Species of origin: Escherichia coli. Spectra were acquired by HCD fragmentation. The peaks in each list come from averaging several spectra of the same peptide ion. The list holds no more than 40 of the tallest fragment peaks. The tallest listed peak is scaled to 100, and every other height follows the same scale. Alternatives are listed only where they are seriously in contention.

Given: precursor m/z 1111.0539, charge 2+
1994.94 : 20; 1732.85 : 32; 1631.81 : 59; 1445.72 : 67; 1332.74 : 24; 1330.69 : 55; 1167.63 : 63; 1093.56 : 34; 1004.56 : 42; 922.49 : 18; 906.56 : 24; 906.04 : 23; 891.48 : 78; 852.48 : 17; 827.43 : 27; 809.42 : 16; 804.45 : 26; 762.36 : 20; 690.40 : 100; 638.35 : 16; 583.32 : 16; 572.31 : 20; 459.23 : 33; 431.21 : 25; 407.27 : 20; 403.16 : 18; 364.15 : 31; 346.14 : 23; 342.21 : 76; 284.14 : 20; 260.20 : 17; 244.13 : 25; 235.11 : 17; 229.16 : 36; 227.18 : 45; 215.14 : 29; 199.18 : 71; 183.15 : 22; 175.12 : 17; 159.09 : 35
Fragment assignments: 159.09 (immonium W) | 199.18 (a2) | 227.18 (b2) | 260.20 (y2) | 284.14 (int(PW)) | 342.21 (b3) | 346.14 (int(DFT-H2O)) | 364.15 (int(DFT)) | 403.16 (int(TWD)) | 407.27 (y3) | 431.21 (int(PWF)) | 572.31 (b5-H2O) | 690.40 (y5) | 804.45 (y6) | 891.48 (y7) | 1004.56 (y8) | 1167.63 (y9) | 1330.69 (y10) | 1445.72 (y11) | 1631.81 (y12) | 1732.85 (y13) | 1994.94 (y15)
Rank 1: IIDFTWDYYISNPWFLK
Confidence: 99%
Mods: none
Theoretical neutral mass: 2220.0932 Da
Share of listed intensity explained: 69%